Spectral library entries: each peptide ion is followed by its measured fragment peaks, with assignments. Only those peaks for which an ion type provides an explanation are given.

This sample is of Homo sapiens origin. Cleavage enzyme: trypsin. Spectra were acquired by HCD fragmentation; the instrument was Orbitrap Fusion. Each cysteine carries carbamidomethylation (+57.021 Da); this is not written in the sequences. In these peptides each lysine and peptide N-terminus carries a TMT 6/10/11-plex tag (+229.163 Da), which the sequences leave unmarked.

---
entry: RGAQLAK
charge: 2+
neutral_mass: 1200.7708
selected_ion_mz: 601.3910
data:
- [230.17, 39, "tag ion"]
- [376.27, 15, "y1"]
- [386.27, 15, "b1"]
- [447.31, 8, "y2"]
- [514.32, 5, "b3"]
- [560.39, 4, "y3"]
- [592.38, 12, "precursor-18^2"]
- [592.88, 100, "precursor-17^2"]
- [625.36, 8, "b4-17"]
- [688.45, 3, "y4"]
- [738.44, 7, "b5-17"]
- [759.50, 4, "y5"]
- [809.49, 4, "b6-17"]
- [816.51, 19, "y6"]
- [826.51, 7, "b6"]
P(correct): 99%

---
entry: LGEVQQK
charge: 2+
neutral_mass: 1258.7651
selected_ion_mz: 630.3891
data:
- [230.17, 100, "tag ion"]
- [315.26, 18, "a1"]
- [343.25, 23, "b1"]
- [376.27, 16, "y1"]
- [400.28, 5, "b2"]
- [501.32, 7, "a3"]
- [504.33, 11, "y2"]
- [529.31, 20, "b3"]
- [600.39, 5, "a4"]
- [615.36, 4, "y3-17"]
- [628.39, 10, "b4"]
- [632.39, 11, "y3"]
- [731.46, 9, "y4"]
- [756.45, 12, "b5"]
- [884.51, 6, "b6"]
- [917.52, 20, "y6"]
P(correct): 99%

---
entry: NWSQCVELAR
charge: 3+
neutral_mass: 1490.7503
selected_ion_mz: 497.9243
data:
- [133.04, 51, "imm(C(cam))"]
- [158.09, 22, "y1-17"]
- [159.09, 15, "imm(W)"]
- [175.12, 81, "y1"]
- [229.13, 26, "y2-17"]
- [230.17, 95, "tag ion"]
- [246.16, 22, "y2"]
- [344.21, 76, "b1"]
- [359.24, 43, "y3"]
- [389.15, 14, "internal CVE"]
- [488.28, 100, "y4"]
- [502.30, 28, "a2"]
- [530.29, 51, "b2"]
- [587.35, 54, "y5"]
- [589.32, 11, "a3"]
- [599.31, 42, "b3-18"]
- [617.32, 46, "b3"]
- [745.38, 24, "b4"]
- [747.38, 53, "y6"]
- [858.41, 15, "y7-17"]
P(correct): 99%